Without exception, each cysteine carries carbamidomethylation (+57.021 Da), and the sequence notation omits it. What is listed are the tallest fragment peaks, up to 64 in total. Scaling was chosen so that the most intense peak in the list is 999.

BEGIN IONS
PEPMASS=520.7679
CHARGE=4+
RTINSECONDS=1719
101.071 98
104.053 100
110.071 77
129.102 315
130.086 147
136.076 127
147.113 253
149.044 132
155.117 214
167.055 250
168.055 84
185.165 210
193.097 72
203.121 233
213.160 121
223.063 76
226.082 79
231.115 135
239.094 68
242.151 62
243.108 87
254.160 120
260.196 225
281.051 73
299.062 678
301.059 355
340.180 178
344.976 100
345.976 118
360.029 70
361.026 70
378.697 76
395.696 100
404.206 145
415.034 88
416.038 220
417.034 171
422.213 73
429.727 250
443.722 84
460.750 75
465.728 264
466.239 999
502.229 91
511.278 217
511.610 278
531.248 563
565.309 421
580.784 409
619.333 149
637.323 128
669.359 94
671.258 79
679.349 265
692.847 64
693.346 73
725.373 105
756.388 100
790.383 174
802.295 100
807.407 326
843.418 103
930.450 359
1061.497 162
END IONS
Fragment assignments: {"imm Q": 101.07, "imm M": 104.05, "imm H": 110.07, "y1-18": 129.10, "y1-17": 130.09, "y1": 147.11, "internal LV-28": 185.17, "internal VM-28": 203.12, "internal LV": 213.16, "internal VM": 231.12, "internal QL": 242.15, "internal NQ": 243.11, "b2": 254.16, "y2": 260.20, "b6(2+)": 340.18, "y6(2+)": 378.70, "b7-17(2+)": 395.70, "b7(2+)": 404.21, "y7(2+)": 422.21, "b8(2+)": 460.75, "y8(2+)": 465.73, "b4": 466.24, "y9(2+)": 531.25, "b5": 565.31, "y10(2+)": 580.78, "y5": 619.33, "y11(2+)": 637.32, "b6": 679.35, "y12-17(2+)": 692.85, "y12-17(2+) isotope": 693.35, "y6": 756.39, "b7-17": 790.38, "b7": 807.41, "y7": 843.42, "y8": 930.45, "y9": 1061.50}
Sequences that fit:
1. RPPDVNQLVMSSHTEELK (confidence 0.99)
PTMs: none; Formula: C88H146N26O30S; Calculated mass: 2079.0419 Da; Precursor mass error: +0.3 ppm; Explained intensity: 63%; Bond coverage: 13 of 17; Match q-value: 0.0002; Taxon: Toxoplasma gondii; Measured neutral mass: 2079.042 Da

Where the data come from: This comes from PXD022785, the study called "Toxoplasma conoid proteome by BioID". The analysed material came from Toxoplasma gondii RH. Protease: trypsin. Which instrument? Q Exactive.